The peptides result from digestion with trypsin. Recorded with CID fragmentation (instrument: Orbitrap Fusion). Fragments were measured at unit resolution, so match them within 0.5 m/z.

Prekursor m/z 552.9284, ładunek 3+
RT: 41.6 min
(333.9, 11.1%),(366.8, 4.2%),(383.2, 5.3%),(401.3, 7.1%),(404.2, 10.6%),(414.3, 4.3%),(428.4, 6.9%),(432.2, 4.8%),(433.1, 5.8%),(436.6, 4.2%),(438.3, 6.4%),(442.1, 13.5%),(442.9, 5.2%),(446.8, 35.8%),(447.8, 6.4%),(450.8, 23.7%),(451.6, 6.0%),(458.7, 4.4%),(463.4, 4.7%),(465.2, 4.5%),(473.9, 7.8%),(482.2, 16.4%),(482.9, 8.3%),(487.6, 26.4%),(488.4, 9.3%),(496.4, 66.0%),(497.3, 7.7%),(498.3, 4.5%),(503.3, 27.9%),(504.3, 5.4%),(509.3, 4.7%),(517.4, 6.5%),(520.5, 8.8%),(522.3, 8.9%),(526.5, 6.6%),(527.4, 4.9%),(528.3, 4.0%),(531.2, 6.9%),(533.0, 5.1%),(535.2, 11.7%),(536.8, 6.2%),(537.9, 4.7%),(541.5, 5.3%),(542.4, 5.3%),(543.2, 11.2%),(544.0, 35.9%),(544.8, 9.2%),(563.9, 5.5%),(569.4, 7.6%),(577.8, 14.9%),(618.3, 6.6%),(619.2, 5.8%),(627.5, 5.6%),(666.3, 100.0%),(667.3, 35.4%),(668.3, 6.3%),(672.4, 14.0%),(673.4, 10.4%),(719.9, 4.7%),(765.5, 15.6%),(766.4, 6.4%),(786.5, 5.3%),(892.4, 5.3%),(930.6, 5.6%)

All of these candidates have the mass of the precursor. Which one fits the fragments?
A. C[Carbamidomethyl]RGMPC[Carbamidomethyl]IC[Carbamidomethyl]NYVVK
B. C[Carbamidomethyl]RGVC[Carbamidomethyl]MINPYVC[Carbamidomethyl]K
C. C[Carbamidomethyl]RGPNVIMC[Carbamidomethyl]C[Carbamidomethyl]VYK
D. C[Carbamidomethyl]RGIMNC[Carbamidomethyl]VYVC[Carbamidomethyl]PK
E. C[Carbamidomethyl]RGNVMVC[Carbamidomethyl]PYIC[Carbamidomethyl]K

Answer D: C[Carbamidomethyl]RGIMNC[Carbamidomethyl]VYVC[Carbamidomethyl]PK.

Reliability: 99%
Peak identities:
333.9	y(5)^2
366.8	b(6)^2
404.2	y(3)
446.8	b(7)^2
463.4	y(7)^2
496.4	b(8)^2
503.3	y(4)
504.3	y(4) isotope
520.5	y(8)^2
577.8	b(9)^2
618.3	b(5)
666.3	y(5)
667.3	y(5) isotope
765.5	y(6)
766.4	y(6) isotope
892.4	b(7)